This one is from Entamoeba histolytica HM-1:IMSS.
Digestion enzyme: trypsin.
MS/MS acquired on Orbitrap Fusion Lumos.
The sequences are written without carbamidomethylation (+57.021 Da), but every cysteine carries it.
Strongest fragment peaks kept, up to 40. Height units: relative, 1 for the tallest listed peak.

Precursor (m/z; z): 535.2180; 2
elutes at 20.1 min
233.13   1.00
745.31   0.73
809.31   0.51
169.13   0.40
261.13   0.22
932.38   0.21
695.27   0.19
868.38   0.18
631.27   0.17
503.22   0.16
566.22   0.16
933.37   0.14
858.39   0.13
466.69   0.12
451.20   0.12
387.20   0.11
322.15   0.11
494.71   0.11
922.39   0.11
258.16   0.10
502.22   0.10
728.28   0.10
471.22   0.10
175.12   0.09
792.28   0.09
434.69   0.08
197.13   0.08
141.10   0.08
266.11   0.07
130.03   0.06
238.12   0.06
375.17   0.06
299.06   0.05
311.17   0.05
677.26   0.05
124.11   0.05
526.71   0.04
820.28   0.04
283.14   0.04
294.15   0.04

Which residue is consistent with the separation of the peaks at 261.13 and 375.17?
Observed difference: 114.04. Matching residue: asparagine (N). Residue mass: 114.04.

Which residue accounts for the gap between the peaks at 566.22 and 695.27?
Measured gap 129.05 versus residue mass 129.04: a match to glutamate (E).

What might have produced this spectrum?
{"M(+15.99)LNEDEM(+15.99)R": "99%"}

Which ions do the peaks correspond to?
m/z 175.12: y1
m/z 322.15: y2
m/z 451.20: y3
m/z 566.22: y4
m/z 695.27: y5
m/z 809.31: y6
m/z 922.39: y7
m/z 261.13: b2
m/z 375.17: b3
m/z 258.16: y2-CH4SO
m/z 387.20: y3-CH4SO
m/z 502.22: y4-CH4SO
m/z 631.27: y5-CH4SO
m/z 677.26: y5-H2O
m/z 745.31: y6-CH4SO
m/z 792.28: y6-NH3
m/z 858.39: y7-CH4SO
m/z 197.13: b2-CH4SO
m/z 311.17: b3-CH4SO
m/z 233.13: a2
m/z 503.22: p-CH4SO++
m/z 526.71: p-NH3++

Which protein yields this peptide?
ADP-ribosylation factor (EHI_073470, C4LXL1), residues 106 to 113.

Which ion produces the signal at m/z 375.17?
For m/z 375.17, the assignment is b3: the first 3 residues (MLN), charge 1+.

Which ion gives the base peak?
Ion: a2. m/z: 233.13. Corresponds to the first 2 residues (ML), charge 1+, minus CO.

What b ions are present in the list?
b2 and b3.